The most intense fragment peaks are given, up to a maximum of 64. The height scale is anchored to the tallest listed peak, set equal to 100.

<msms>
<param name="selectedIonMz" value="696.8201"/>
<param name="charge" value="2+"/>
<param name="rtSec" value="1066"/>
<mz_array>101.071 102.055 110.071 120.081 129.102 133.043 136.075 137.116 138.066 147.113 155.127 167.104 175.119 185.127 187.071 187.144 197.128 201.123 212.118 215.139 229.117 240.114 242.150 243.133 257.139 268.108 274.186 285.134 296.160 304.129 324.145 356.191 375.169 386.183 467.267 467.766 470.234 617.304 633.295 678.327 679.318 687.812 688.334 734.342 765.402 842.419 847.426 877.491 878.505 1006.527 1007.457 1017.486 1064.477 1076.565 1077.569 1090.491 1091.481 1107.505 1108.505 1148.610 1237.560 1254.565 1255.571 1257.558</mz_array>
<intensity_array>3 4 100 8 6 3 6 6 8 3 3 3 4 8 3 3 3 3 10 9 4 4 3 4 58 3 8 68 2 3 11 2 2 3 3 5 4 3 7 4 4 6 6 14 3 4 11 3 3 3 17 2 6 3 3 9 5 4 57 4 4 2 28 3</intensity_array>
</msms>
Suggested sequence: HFTC[Carbamidomethyl]LTYNNGR[Label:13C(6)15N(4)]
Chance of being right: 99%
Close rivals: -
Formula: C53[13C]6H87N15[15N]4O18S; Precursor error: -1.7 ppm; Bonds covered: 10 of 10; Source protein: DNA-directed RNA polymerase I subunit RPA49 (POLR1E, Q9GZS1); Species: Homo sapiens; Measured neutral mass: 1391.626 Da; Order taken from the database: none
Assignments: {"110.071": "imm H", "285.134": "b2", "257.139": "a2", "1108.505": "y9", "1255.571": "y10", "1007.457": "y8", "734.342": "y6", "847.426": "y7", "215.139": "LT internal", "1090.491": "y9-H2O", "185.127": "y1", "120.081": "imm F", "633.295": "y5", "687.812": "p-H2O++", "136.075": "imm Y", "1091.481": "y9-NH3", "470.234": "y4", "1237.560": "y10-H2O", "242.150": "y2", "197.128": "LT-H2O internal", "133.043": "imm C(cam)", "386.183": "b3", "187.144": "LT-CO internal", "375.169": "TC[Carbamidomethyl]L internal", "356.191": "y3"}

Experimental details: Organism(s): Homo sapiens. Conditions of this sample: strain: HEK293T; material: nuclear extract pull-down; extract: mononucleosome pull-down, in-gel digest; bait: H2AK119ub1 mononucleosome and unmodified H2A mononucleosome mixed. Peptides were generated by digestion with trypsin. Fragmentation by HCD; spectra measured on Q Exactive.